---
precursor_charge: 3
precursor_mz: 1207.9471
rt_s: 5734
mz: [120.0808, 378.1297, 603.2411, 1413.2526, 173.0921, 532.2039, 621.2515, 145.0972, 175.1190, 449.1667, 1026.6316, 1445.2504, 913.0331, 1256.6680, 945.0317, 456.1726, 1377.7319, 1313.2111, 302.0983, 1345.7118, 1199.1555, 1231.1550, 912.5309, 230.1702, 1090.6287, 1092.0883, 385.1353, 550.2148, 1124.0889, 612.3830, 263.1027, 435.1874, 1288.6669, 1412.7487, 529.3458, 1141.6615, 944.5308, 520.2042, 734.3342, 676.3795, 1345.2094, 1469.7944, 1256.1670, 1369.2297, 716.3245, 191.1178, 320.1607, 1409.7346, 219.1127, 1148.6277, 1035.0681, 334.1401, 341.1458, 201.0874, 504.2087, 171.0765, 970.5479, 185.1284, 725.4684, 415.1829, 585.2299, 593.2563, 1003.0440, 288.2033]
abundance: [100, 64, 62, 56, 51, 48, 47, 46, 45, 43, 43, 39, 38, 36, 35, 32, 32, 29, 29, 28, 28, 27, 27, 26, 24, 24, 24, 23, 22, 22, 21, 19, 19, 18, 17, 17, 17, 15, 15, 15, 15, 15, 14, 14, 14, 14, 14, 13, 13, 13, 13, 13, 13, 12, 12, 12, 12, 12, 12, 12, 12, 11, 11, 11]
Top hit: TAFDDAIAELDTLNEDSYK[+304.2071]DSTLIM[+15.9949]QLLR
Match confidence: highly likely
Not ruled out: none
Modifications: a TMTpro tag on K19 and oxidation on M25; Monoisotopic mass: 3620.8092 Da; Protein match: 14-3-3 protein gamma (Ywhag, P61982); Species: Mus musculus; Neutral mass: 3620.819 Da
Annotation: y1 at 175.1190 | y2 at 288.2033 | y4 at 529.3458 | y5 at 676.3795 | y9 at 1090.6287 | y13++ at 944.5308 | b2 at 173.0921 | b3 at 320.1607 | b4 at 435.1874 | b5 at 550.2148 | b6 at 621.2515 | b7 at 734.3342 | y5-CH4SO at 612.3830 | y6-CH4SO at 725.4684 | y9-CH4SO at 1026.6316 | y10-CH4SO at 1141.6615 | y13-CH4SO++ at 912.5309 | b5-H2O at 532.2039 | b6-H2O at 603.2411 | b7-H2O at 716.3245 | a2 at 145.0972 | a6 at 593.2563 | internal DDA at 302.0983 | internal AFD at 334.1401 | internal FDD at 378.1297 | internal DDAI at 415.1829 | internal AFDD at 449.1667 | imm. F at 120.0808 | y13-CH4SO++ isotope at 913.0331 | y13++ isotope at 945.0317

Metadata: The study covers Acyrthosiphon pisum and Mus musculus. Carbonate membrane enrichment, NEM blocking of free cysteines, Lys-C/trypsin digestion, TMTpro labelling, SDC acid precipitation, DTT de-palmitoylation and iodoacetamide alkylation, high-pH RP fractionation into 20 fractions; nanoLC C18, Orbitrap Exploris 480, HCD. Sample conditions: material: tissue membrane protein fraction (pooled TMT mix of six tissues); tmt channels: kidney, heart, brain, liver, brown adipose tissue, white adipose tissue (2 replicates each), tissue mixture; extract: SDC-ACE enriched de-palmitoylated peptides; method: TMTpro labelling, high pH RP fractionation, Orbitrap Exploris 480, HCD; fraction: high pH fraction 04. Proteins were subjected to digestion with trypsin. Fragmented by HCD.